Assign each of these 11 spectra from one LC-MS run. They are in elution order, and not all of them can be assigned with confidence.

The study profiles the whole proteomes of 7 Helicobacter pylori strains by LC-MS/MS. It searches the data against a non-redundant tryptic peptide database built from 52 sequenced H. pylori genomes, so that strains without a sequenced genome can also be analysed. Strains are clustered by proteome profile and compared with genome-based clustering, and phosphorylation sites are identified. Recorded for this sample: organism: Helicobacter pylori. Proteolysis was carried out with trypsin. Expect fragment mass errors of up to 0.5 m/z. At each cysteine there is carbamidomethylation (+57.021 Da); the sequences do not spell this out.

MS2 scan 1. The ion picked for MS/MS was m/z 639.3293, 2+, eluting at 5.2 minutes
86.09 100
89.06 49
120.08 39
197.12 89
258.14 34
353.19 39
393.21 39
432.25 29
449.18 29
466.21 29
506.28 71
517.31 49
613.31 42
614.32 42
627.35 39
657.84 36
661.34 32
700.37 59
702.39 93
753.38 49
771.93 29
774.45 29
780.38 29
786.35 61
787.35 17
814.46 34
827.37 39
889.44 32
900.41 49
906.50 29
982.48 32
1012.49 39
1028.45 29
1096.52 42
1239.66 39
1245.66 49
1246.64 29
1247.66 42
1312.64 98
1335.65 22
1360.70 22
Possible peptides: no reliable match

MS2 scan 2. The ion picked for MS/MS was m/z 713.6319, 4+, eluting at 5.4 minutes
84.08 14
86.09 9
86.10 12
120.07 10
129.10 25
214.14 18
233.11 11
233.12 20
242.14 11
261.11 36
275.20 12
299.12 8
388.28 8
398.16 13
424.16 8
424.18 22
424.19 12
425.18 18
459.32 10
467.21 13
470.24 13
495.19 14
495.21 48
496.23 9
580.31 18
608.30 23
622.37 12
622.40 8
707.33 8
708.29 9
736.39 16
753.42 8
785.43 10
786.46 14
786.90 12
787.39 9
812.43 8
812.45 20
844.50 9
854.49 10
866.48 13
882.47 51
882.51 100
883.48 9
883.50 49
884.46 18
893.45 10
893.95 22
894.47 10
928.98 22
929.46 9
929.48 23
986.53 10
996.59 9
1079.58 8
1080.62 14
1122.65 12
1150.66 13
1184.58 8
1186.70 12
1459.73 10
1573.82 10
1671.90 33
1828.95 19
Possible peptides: unassigned

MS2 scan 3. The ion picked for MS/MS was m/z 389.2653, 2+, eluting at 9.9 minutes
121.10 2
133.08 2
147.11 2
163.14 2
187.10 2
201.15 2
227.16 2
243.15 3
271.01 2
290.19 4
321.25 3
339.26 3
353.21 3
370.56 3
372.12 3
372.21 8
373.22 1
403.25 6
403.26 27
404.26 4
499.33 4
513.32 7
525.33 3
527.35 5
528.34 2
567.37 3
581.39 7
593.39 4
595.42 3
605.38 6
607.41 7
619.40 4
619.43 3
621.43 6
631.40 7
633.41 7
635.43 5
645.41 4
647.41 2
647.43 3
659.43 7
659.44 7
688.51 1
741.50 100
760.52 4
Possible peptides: unidentified

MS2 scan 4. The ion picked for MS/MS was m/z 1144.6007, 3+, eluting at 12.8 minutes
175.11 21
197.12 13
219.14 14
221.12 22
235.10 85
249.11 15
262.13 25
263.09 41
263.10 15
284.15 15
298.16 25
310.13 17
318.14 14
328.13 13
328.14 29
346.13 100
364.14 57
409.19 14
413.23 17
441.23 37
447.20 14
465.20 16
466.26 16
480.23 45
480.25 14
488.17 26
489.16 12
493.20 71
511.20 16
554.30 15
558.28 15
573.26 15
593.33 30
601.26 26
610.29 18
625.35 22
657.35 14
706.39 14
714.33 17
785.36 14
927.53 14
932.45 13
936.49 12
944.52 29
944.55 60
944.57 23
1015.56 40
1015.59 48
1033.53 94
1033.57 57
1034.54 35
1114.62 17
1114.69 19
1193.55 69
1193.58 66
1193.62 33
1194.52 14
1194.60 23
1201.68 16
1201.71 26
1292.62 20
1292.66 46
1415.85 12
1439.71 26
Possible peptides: no reliable match

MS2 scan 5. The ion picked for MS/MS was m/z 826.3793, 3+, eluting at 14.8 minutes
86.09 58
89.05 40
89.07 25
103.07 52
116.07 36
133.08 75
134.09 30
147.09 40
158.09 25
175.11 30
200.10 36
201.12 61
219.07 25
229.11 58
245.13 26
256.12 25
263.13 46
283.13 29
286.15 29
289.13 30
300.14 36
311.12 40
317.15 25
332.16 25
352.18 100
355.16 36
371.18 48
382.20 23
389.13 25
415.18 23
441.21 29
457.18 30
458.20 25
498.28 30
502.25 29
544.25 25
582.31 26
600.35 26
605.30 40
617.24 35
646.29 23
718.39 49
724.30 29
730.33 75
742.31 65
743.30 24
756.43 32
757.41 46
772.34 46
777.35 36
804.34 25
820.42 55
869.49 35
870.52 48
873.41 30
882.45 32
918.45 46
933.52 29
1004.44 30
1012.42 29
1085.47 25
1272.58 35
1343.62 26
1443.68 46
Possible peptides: none found

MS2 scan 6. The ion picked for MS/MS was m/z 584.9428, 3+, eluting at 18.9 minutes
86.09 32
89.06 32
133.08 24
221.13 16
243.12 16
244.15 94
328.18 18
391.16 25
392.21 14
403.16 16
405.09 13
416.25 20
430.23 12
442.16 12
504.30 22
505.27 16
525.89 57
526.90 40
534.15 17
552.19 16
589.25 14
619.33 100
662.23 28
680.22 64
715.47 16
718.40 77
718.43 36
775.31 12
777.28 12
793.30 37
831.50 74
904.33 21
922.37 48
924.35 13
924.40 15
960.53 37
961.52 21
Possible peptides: {"QFDCELELVDLFPK": 0.99}
Calculated monoisotopic mass: 1751.8440 Da
Bonds covered: 7 of 13
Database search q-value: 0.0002
Protein: Ribosomal RNA large subunit methyltransferase H (rlmH, O25603)
Taxon: Helicobacter pylori
Labelled peaks:
86.09 32 imm(L/I)
89.06 32 ?
133.08 24 ?
221.13 16 ?
243.12 16 ?
244.15 94 y2
328.18 18 ?
391.16 25 b3 or y3
392.21 14 ?
403.16 16 ?
405.09 13 ?
416.25 20 y7^2
430.23 12 ?
442.16 12 ?
504.30 22 y4
505.27 16 ?
525.89 57 ?
526.90 40 ?
534.15 17 b4-NH3
552.19 16 ?
589.25 14 ?
619.33 100 y5
662.23 28 b5-H2O
680.22 64 b5
715.47 16 ?
718.40 77 y6
718.43 36 ?
775.31 12 b6-H2O
777.28 12 ?
793.30 37 b6
831.50 74 y7
904.33 21 b7-H2O
922.37 48 b7
924.35 13 ?
924.40 15 ?
960.53 37 y8
961.52 21 y8 isotope

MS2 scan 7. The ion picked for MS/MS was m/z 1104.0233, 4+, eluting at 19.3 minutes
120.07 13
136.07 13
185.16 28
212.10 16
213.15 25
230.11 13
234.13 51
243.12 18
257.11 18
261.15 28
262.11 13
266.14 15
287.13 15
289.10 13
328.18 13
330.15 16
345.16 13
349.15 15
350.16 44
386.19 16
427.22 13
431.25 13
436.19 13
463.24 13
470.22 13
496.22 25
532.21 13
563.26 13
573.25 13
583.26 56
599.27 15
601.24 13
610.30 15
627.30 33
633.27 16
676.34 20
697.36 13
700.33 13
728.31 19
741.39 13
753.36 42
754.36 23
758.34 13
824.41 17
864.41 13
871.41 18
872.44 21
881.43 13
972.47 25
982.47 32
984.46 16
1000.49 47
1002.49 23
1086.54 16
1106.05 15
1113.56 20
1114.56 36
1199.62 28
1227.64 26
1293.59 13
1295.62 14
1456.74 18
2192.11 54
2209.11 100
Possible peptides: none found

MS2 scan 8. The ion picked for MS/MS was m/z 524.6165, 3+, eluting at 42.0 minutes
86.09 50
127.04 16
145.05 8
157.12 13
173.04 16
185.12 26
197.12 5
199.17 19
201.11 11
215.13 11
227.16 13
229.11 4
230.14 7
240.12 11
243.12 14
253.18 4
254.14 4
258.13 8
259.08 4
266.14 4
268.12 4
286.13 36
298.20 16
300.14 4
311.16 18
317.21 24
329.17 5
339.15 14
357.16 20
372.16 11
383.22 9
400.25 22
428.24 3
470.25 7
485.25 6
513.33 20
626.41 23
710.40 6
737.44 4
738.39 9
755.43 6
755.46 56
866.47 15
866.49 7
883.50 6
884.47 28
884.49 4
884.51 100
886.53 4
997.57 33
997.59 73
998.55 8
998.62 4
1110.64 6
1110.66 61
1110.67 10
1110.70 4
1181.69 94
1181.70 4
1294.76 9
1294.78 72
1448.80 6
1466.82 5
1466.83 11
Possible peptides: no confident match

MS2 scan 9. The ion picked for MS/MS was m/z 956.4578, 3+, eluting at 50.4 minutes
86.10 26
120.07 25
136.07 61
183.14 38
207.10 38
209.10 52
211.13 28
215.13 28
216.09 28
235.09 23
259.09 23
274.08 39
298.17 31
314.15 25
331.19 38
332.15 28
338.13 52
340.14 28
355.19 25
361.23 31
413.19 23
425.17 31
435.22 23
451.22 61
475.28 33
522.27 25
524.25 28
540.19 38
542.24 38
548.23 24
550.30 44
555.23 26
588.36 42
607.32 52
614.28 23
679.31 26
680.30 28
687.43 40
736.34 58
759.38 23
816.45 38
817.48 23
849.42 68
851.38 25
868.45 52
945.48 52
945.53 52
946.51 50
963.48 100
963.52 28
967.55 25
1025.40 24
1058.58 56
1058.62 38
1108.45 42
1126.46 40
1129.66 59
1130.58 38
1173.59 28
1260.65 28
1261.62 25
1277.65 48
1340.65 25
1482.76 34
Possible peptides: {"AHELVGEINPLNPSFFYANFYLSPK": 0.98}
Calculated monoisotopic mass: 2866.4330 Da
Bonds covered: 9 of 24
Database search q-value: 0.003
Protein: Phosphatidylserine decarboxylase proenzyme (psd, A0A496H1N2)
Taxon: Helicobacter pylori
Labelled peaks:
86.10 26 imm(L/I)
120.07 25 imm(F)
136.07 61 imm(Y)
183.14 38 ?
207.10 38 ?
209.10 52 b2
211.13 28 ?
215.13 28 ?
216.09 28 ?
235.09 23 ?
259.09 23 ?
274.08 39 ?
298.17 31 ?
314.15 25 y3-NH3
331.19 38 y3
332.15 28 ?
338.13 52 b3
340.14 28 ?
355.19 25 ?
361.23 31 ?
413.19 23 ?
425.17 31 b8^2
435.22 23 y7^2
451.22 61 b4
475.28 33 ?
522.27 25 a5
524.25 28 ?
540.19 38 ?
542.24 38 ?
548.23 24 ?
550.30 44 b5
555.23 26 ?
588.36 42 ?
607.32 52 y5 or b6
614.28 23 ?
679.31 26 ?
680.30 28 ?
687.43 40 ?
736.34 58 b7 or b14^2
759.38 23 ?
816.45 38 ?
817.48 23 ?
849.42 68 b8
851.38 25 y7-NH3
868.45 52 y7
945.48 52 b9-H2O
945.53 52 ?
946.51 50 ?
963.48 100 b9
963.52 28 ?
967.55 25 ?
1025.40 24 ?
1058.58 56 ?
1058.62 38 ?
1108.45 42 ?
1126.46 40 ?
1129.66 59 ?
1130.58 38 ?
1173.59 28 b11
1260.65 28 ?
1261.62 25 ?
1277.65 48 ?
1340.65 25 ?
1482.76 34 ?

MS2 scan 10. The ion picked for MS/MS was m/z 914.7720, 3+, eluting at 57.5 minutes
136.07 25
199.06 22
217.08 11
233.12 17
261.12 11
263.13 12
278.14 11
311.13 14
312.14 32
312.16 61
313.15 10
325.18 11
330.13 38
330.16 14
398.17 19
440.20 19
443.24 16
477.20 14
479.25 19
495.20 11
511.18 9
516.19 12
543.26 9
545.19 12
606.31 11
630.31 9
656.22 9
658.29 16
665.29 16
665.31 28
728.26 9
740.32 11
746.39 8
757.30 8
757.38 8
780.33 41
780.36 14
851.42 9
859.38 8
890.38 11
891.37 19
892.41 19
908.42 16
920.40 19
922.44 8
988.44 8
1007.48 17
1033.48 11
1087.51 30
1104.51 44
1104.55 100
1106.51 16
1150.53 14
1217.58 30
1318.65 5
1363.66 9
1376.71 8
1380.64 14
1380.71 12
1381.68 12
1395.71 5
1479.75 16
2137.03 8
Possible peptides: {"DTLIYPYSFYVYLPVKDGENFAK": 0.99}
Calculated monoisotopic mass: 2741.3629 Da
Bonds covered: 14 of 22
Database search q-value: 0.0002
Labelled peaks:
136.07 25 imm(Y)
199.06 22 b2-H2O
217.08 11 b2
233.12 17 ?
261.12 11 ?
263.13 12 ?
278.14 11 ?
311.13 14 ?
312.14 32 ?
312.16 61 b3-H2O
313.15 10 ?
325.18 11 ?
330.13 38 b3
330.16 14 ?
398.17 19 ?
440.20 19 ?
443.24 16 b4
477.20 14 b8^2
479.25 19 y4
495.20 11 ?
511.18 9 ?
516.19 12 ?
543.26 9 ?
545.19 12 ?
606.31 11 b5
630.31 9 ?
656.22 9 ?
658.29 16 ?
665.29 16 ?
665.31 28 y6
728.26 9 ?
740.32 11 y13^2
746.39 8 ?
757.30 8 ?
757.38 8 ?
780.33 41 y7
780.36 14 ?
851.42 9 ?
859.38 8 b14-H2O^2
890.38 11 y8-H2O
891.37 19 y8-NH3
892.41 19 ?
908.42 16 y8
920.40 19 ?
922.44 8 ?
988.44 8 ?
1007.48 17 y9
1033.48 11 ?
1087.51 30 y10-NH3
1104.51 44 ?
1104.55 100 y10
1106.51 16 ?
1150.53 14 y19^2
1217.58 30 y11
1318.65 5 ?
1363.66 9 y12-NH3
1376.71 8 ?
1380.64 14 y12
1380.71 12 ?
1381.68 12 ?
1395.71 5 ?
1479.75 16 y13
2137.03 8 y18

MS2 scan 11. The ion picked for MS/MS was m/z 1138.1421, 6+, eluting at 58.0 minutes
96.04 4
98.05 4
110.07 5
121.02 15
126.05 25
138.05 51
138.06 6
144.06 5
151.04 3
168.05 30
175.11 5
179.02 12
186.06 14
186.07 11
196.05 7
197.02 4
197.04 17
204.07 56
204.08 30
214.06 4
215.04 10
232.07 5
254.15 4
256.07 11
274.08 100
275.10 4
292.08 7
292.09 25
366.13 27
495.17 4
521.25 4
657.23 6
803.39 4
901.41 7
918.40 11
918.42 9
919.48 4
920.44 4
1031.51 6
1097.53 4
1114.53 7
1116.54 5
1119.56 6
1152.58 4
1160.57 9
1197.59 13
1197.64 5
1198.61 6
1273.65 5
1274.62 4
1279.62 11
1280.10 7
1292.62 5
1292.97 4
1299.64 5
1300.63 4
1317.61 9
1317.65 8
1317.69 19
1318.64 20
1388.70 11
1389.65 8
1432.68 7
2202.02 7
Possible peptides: no reliable match